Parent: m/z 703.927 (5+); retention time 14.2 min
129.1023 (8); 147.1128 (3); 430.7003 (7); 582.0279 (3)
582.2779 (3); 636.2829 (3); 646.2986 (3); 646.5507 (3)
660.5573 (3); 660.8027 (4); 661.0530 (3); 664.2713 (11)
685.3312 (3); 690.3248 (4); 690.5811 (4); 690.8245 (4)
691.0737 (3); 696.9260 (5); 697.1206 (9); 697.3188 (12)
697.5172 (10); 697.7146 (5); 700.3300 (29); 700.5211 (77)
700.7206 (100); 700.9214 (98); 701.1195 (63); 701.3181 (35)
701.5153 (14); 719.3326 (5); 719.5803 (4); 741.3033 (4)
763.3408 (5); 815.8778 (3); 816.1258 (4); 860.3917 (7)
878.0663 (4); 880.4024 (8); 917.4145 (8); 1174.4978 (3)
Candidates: {"QQEKEDKDEKKKGEDEDKGPPC[+57.0215]GPVNC[+57.0215]NEK": "60%"}
Precursor neutral mass: 3514.599 Da
Explained peaks: 700.7206 = precursor-NH3^5 M+1 | 700.9214 = precursor-NH3^5 M+2 | 700.5211 = precursor-NH3^5 | 701.1195 = precursor-NH3^5 M+3 | 700.3300 = precursor-H2O^5 | 664.2713 = y5 | 917.4145 = y8 | 129.1023 = y1-H2O | 430.7003 = y7^2 | 860.3917 = y7 | 763.3408 = y6 | 741.3033 = b6-NH3 | 1174.4978 = y10 | 147.1128 = y1 | 636.2829 = y11^2 | 685.3312 = b11-NH3^2

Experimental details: Biological source: Homo sapiens. Proteolytic enzyme: trypsin. The peptide ions were fragmented by HCD.